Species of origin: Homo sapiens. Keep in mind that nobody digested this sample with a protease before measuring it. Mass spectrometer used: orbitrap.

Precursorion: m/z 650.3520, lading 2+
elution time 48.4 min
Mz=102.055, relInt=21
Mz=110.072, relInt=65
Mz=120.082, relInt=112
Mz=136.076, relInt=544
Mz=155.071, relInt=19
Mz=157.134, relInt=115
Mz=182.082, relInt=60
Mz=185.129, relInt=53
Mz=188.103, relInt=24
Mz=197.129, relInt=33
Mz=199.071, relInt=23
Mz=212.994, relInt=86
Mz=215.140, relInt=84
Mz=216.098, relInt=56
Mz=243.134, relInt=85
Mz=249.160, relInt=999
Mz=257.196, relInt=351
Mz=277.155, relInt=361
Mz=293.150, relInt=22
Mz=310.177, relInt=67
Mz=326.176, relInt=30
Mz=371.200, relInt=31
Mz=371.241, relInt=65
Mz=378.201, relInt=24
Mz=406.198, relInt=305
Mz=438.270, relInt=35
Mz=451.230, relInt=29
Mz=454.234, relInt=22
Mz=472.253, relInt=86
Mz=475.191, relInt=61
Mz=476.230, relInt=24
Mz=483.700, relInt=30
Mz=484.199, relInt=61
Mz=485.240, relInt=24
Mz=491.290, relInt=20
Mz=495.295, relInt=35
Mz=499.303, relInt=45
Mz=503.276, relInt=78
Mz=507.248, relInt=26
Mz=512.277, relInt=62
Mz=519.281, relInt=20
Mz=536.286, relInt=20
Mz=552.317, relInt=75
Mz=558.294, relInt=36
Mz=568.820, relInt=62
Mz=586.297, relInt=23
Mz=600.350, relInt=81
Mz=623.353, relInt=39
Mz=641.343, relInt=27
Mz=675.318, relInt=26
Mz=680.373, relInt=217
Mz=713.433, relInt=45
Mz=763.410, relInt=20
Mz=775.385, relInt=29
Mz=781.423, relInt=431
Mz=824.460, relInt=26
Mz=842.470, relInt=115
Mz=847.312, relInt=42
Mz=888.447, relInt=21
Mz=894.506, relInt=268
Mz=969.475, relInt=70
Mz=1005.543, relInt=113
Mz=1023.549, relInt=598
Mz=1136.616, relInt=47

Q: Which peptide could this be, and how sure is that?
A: YIEITGAGGKKY, very high, 99%

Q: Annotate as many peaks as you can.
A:
102.055  imm. E
136.076  imm. Y
182.082  y1
197.129  int. IT-H2O
215.140  int. IT
243.134  int. IE
249.160  a2
257.196  int. KK
277.155  b2
293.150  y2-NH3
310.177  y2
371.241  int. GGKK
378.201  a3
406.198  b3
438.270  y3
491.290  a4
495.295  y4
503.276  y10-H2O²⁺
512.277  y10²⁺
519.281  b4
552.317  y5
568.820  y11²⁺
623.353  y6
641.343  precursor-H2O²⁺
680.373  y7
763.410  y8-H2O
781.423  y8
894.506  y9
1005.543  y10-H2O
1023.549  y10